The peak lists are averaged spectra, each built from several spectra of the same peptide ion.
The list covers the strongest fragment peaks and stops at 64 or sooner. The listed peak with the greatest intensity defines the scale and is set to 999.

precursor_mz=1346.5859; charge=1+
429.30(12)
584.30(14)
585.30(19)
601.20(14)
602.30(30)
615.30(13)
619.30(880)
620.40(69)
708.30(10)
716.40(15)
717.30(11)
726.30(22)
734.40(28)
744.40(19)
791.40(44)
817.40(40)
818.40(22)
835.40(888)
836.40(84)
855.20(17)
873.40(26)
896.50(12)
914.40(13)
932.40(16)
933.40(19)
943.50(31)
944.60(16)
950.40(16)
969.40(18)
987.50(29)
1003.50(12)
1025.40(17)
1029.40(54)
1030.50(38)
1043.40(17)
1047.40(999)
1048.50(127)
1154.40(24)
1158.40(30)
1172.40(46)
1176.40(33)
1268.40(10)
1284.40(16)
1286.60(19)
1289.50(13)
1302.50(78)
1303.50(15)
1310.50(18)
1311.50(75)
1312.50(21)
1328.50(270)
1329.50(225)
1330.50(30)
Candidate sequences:
1. GLEPDTDWEER [0.99]
Modified residues: none; Species: Rattus norvegicus; Order not shown by the fragments: G1-E3, P4-D5, W8-R11
Fragment annotation: 619.30 = y4, 734.40 = y5, 835.40 = y6, 1047.40 = y8, 1154.40 = b10-H2O, 1328.50 = precursor-H2O, 620.40 = y4 M+1, 836.40 = y6 M+1, 1048.50 = y8 M+1

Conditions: This sample is of Rattus norvegicus origin. The fragments were produced by CID. Fragments were measured at unit resolution, so match them within 0.5 m/z.